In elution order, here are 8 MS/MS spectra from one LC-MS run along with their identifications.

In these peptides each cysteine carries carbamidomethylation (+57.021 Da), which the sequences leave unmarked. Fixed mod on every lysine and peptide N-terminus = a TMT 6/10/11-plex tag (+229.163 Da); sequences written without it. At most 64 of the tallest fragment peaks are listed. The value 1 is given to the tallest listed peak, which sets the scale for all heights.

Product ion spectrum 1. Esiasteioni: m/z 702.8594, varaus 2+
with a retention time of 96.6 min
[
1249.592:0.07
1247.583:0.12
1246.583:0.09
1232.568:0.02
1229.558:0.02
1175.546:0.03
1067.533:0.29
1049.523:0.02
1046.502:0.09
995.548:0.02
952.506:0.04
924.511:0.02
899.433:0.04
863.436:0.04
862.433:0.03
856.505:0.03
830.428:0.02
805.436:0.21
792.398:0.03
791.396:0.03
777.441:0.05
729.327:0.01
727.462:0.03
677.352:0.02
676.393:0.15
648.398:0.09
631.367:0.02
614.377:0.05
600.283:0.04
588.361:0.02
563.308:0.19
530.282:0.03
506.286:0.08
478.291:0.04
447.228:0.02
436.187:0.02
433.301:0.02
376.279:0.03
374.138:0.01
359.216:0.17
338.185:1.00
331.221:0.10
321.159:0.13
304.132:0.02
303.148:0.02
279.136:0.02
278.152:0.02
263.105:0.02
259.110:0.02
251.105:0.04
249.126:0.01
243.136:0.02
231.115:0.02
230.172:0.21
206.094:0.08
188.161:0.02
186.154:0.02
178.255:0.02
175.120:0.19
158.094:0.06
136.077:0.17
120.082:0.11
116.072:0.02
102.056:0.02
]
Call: EFGLEFDYR (confident, 99%)
Explained peaks: 102.056 = Imm-E, 120.082 = Imm-F, 136.077 = Imm-Y, 158.094 = y1-NH3+, 175.120 = y1+, 230.172 = cleaved tag, 243.136 = int(LE), 263.105 = int(FD), 321.159 = y2-NH3+, 331.221 = a1+, 338.185 = y2+, 359.216 = b1+, 436.187 = y3-NH3+, 447.228 = int(FGLE), 478.291 = a2+, 506.286 = b2+, 563.308 = b3+, 600.283 = y4+, 648.398 = a4+, 676.393 = b4+, 729.327 = y5+, 777.441 = a5+, 805.436 = b5+, 899.433 = y7+, 924.511 = a6+, 952.506 = b6+, 1046.502 = y8+, 1049.523 = b7-H2O+, 1067.533 = b7+

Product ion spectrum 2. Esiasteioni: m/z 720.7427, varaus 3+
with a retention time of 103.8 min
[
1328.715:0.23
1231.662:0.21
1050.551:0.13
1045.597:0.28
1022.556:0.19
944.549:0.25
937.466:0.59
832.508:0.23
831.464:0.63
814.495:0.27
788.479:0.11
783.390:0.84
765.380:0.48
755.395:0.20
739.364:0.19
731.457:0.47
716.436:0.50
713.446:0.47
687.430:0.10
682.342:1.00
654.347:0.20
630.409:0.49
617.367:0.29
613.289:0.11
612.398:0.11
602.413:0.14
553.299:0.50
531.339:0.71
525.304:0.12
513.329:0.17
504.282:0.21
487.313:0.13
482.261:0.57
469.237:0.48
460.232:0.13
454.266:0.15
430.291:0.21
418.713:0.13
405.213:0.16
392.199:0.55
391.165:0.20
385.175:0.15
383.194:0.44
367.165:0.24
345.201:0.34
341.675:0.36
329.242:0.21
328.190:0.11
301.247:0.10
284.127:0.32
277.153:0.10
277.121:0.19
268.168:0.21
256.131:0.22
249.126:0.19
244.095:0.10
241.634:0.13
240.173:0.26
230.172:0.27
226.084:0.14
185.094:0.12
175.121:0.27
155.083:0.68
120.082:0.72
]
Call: VTTVTTPGETIDVLVTER (confident, 99%)
Explained peaks: 175.121 = y1+, 230.172 = cleaved tag, 256.131 = int(TPG), 284.127 = int(PGE), 301.247 = a1+, 328.190 = int(IDV), 329.242 = b1+, 385.175 = int(TPGE), 405.213 = y3+, 430.291 = b2+, 504.282 = y4+, 513.329 = b3-H2O+, 531.339 = b3+, 602.413 = a4+, 612.398 = b4-H2O+, 613.289 = int(PGETID), 617.367 = y5+, 630.409 = b4+, 713.446 = b5-H2O+, 716.436 = y6+, 731.457 = b5+, 814.495 = b6-H2O+, 831.464 = y7+, 832.508 = b6+, 944.549 = y8+, 1045.597 = y9+, 1231.662 = y11+, 1328.715 = y12+

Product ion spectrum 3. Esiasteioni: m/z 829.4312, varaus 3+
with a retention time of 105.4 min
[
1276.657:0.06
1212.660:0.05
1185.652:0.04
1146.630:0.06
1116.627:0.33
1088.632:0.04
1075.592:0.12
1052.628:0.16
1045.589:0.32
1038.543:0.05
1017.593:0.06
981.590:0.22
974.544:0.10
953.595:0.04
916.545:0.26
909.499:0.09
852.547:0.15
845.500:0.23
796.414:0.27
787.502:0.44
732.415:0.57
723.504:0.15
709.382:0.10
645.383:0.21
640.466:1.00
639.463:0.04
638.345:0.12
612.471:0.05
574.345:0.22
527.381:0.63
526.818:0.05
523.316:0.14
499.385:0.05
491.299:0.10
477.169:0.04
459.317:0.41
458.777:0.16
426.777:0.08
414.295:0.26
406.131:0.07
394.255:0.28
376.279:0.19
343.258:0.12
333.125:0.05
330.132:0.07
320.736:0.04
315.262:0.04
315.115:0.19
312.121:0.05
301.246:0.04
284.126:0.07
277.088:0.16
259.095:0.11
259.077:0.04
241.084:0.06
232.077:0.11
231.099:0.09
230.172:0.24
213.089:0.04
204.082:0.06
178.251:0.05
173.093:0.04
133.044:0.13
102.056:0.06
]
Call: LALLM[Oxidation]EEACATEISADM[Oxidation]K (confident, 99%)
Explained peaks: 102.056 = Imm-E, 133.044 = Imm-C(cam), 173.093 = int(AT), 204.082 = int(AC-CO), 213.089 = int(TE-H2O), 230.172 = cleaved tag, 231.099 = int(TE), 232.077 = int(AC), 241.084 = int(EE-H2O), 259.077 = int(M[Oxidation]E-H2O), 259.095 = int(EE), 277.088 = int(M[Oxidation]E), 312.121 = int(EEA-H2O), 315.115 = int(CAT-H2O), 315.262 = a1+, 330.132 = int(EEA), 333.125 = int(CAT), 343.258 = b1+, 376.279 = y1+, 406.131 = int(M[Oxidation]EE), 414.295 = b2+, 459.317 = y2-CH4SO+, 477.169 = int(M[Oxidation]EEA), 499.385 = a3+, 523.316 = y2+, 527.381 = b3+, 574.345 = y3-CH4SO+, 612.471 = a4+, 638.345 = y3+, 640.466 = b4+, 645.383 = y4-CH4SO+, 709.382 = y4+, 723.504 = b5-CH4SO+, 732.415 = y5-CH4SO+, 787.502 = b5+, 796.414 = y5+, 845.500 = y6-CH4SO+, 852.547 = b6-CH4SO+, 909.499 = y6+, 916.545 = b6+, 974.544 = y7-CH4SO+, 981.590 = b7-CH4SO+, 1017.593 = a7+, 1038.543 = y7+, 1045.589 = b7+, 1052.628 = b8-CH4SO+, 1075.592 = y8-CH4SO+, 1088.632 = a8+, 1116.627 = b8+, 1146.630 = y9-CH4SO+, 1212.660 = b9-CH4SO+, 1276.657 = b9+

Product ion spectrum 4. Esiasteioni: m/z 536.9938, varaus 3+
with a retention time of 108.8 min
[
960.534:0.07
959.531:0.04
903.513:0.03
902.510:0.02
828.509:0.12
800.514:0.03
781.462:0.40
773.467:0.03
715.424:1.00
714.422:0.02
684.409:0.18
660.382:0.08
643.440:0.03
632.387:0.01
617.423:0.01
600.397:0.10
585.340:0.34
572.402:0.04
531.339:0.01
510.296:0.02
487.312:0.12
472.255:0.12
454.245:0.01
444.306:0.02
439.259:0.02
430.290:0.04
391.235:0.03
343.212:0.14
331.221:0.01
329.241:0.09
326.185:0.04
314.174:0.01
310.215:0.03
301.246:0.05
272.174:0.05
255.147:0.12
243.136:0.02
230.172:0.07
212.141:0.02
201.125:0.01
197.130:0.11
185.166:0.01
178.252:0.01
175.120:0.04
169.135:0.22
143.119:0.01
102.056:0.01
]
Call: VTGLDIPVLEAPR (confident, 99%)
Explained peaks: 102.056 = Imm-E, 169.135 = int(PV-CO), 175.120 = y1+, 197.130 = int(PV), 230.172 = cleaved tag, 243.136 = int(LE), 255.147 = y2-NH3+, 272.174 = y2+, 301.246 = a1+, 310.215 = int(IPV), 314.174 = int(LEA), 326.185 = y3-NH3+, 329.241 = b1+, 343.212 = y3+, 391.235 = y7++, 430.290 = b2+, 439.259 = int(LDIP), 454.245 = y4-H2O+, 472.255 = y4+, 487.312 = b3+, 510.296 = int(PVLEA), 572.402 = a4+, 585.340 = y5+, 600.397 = b4+, 684.409 = y6+, 715.424 = b5+, 781.462 = y7+, 800.514 = a6+, 828.509 = b6+

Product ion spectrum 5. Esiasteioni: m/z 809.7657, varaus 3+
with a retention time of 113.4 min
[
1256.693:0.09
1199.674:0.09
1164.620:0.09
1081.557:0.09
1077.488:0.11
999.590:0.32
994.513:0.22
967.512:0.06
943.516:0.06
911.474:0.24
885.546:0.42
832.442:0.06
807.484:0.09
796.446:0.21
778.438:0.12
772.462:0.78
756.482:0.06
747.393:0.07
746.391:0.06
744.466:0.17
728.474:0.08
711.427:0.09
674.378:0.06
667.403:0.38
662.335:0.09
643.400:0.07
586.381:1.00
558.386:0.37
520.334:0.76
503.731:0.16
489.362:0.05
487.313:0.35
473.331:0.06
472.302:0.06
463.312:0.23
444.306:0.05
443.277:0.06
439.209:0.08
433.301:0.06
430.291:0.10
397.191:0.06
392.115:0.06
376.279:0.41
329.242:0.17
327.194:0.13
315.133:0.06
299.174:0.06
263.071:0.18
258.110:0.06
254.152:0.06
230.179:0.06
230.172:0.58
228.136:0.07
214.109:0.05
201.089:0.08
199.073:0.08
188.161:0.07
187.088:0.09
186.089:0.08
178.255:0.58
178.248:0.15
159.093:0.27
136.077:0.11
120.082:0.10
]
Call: VTGVWLNAEGLM[Oxidation]DEFGSK (confident, 99%)
Explained peaks: 120.082 = Imm-F, 159.093 = Imm-W, 186.089 = int(NA), 201.089 = int(AE), 228.136 = int(LN), 230.172 = cleaved tag, 258.110 = int(AEG), 263.071 = int(M[Oxidation]D), 299.174 = int(LNA), 315.133 = int(NAE), 329.242 = b1+, 376.279 = y1+, 392.115 = int(M[Oxidation]DE), 430.291 = b2+, 463.312 = y2+, 487.313 = b3+, 520.334 = y3+, 558.386 = a4+, 586.381 = b4+, 667.403 = y4+, 744.466 = a5+, 772.462 = b5+, 778.438 = y5-H2O+, 796.446 = y5+, 885.546 = b6+, 911.474 = y6+, 994.513 = y7-CH4SO+, 999.590 = b7+, 1164.620 = y9-CH4SO+, 1199.674 = b9+, 1256.693 = b10+

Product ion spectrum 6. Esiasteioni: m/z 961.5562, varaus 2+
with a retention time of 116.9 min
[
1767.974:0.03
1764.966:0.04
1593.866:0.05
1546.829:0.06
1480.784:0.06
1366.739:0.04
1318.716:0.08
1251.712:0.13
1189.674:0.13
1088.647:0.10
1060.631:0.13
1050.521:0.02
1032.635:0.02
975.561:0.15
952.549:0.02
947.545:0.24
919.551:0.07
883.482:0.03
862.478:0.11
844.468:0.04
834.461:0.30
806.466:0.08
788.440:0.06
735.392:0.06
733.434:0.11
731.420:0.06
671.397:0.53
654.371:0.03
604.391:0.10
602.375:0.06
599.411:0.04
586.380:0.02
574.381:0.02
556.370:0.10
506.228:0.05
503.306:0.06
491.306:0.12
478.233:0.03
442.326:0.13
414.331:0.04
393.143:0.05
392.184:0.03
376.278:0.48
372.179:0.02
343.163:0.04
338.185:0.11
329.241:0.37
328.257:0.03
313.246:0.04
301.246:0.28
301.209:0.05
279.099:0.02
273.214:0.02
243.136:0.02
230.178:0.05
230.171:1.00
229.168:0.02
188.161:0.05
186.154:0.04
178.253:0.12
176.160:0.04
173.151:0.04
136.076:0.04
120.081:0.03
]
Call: VLNDYLLEELDK (confident, 99%)
Explained peaks: 136.076 = Imm-Y, 230.171 = cleaved tag, 243.136 = int(LE), 279.099 = int(DY), 301.246 = a1+, 329.241 = b1+, 343.163 = int(LND), 372.179 = int(LEE), 376.278 = y1+, 392.184 = int(DYL), 393.143 = int(NDY), 414.331 = a2+, 442.326 = b2+, 491.306 = y2+, 506.228 = int(LNDY), 556.370 = b3+, 586.380 = y3-H2O+, 604.391 = y3+, 654.371 = b4-NH3+, 671.397 = b4+, 733.434 = y4+, 788.440 = y11-H2O++, 806.466 = a5+, 834.461 = b5+, 844.468 = y5-H2O+, 862.478 = y5+, 919.551 = a6+, 947.545 = b6+, 952.549 = precursor-H2O++, 975.561 = y6+, 1032.635 = a7+, 1060.631 = b7+, 1088.647 = y7+, 1189.674 = b8+, 1251.712 = y8+, 1318.716 = b9+, 1366.739 = y9+, 1480.784 = y10+, 1546.829 = b11+, 1593.866 = y11+

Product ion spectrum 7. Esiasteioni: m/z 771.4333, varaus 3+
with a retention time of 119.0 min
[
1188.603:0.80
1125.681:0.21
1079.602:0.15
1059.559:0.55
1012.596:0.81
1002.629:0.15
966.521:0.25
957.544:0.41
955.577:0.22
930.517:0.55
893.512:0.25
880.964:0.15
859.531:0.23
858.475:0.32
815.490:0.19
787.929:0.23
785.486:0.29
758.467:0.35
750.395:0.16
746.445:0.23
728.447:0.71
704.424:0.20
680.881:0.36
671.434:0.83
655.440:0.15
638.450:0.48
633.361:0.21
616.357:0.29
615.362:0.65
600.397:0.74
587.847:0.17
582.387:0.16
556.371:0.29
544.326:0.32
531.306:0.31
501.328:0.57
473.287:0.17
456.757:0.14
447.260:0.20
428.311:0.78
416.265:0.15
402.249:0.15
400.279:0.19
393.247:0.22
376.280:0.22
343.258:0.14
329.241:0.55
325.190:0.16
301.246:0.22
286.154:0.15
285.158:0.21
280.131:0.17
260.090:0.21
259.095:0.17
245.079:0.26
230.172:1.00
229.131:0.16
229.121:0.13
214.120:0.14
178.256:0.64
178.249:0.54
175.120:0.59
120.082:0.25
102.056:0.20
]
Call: VVPLM[Oxidation]IDENVVIEAEGIAR (fairly confident, 90%)
Explained peaks: 102.056 = Imm-E, 175.120 = y1+, 229.131 = y2-NH3+, 230.172 = cleaved tag, 301.246 = a1+, 329.241 = b1+, 416.265 = y4+, 428.311 = b2+, 638.450 = b4+, 785.486 = b5+, 858.475 = y8+, 957.544 = y9+
Another precursor seems to contribute: VATVASGDEEIGNLIAAAVQR [z=3] - 400.279 = b2+, 402.249 = y3+, 473.287 = y4+, 501.328 = b3+, 544.326 = y5+, 600.397 = b4+, 615.362 = y6+, 671.434 = b5+, 728.447 = y7+, 758.467 = b6+, 815.490 = b7+, 930.517 = b8+, 955.577 = y9+, 1012.596 = y10+, 1059.559 = b9+, 1125.681 = y11+, 1188.603 = b10+

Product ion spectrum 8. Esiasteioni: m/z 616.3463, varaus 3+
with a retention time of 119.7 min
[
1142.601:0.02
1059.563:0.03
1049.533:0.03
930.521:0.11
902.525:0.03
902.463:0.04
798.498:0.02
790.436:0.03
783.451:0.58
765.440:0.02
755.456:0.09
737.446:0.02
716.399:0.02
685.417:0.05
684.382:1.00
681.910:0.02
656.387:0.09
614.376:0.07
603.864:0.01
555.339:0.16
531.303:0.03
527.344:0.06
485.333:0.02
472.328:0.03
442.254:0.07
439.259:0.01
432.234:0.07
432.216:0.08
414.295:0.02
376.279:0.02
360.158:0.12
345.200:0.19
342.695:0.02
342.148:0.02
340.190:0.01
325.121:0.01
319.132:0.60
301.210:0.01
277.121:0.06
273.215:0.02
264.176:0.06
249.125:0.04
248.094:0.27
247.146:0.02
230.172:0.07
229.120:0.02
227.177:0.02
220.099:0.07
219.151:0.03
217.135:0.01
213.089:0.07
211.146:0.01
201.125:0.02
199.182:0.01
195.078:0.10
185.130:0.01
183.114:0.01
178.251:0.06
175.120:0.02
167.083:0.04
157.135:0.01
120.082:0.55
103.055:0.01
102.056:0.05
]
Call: ALAEALFGEEDALIR (confident, 99%)
Explained peaks: 102.056 = Imm-E, 120.082 = Imm-F, 175.120 = y1+, 230.172 = cleaved tag, 273.215 = a1+, 301.210 = b1+, 414.295 = b2+, 472.328 = y4+, 485.333 = b3+, 614.376 = b4+, 685.417 = b5+, 716.399 = y6+, 798.498 = b6+, 902.463 = y8+, 1049.533 = y9+

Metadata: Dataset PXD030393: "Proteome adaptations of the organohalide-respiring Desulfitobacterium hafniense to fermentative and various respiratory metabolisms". Sample organism: Desulfitobacterium hafniense DCB-2. Digestion: trypsin. MS/MS on Orbitrap Fusion Lumos, fragmentation by HCD.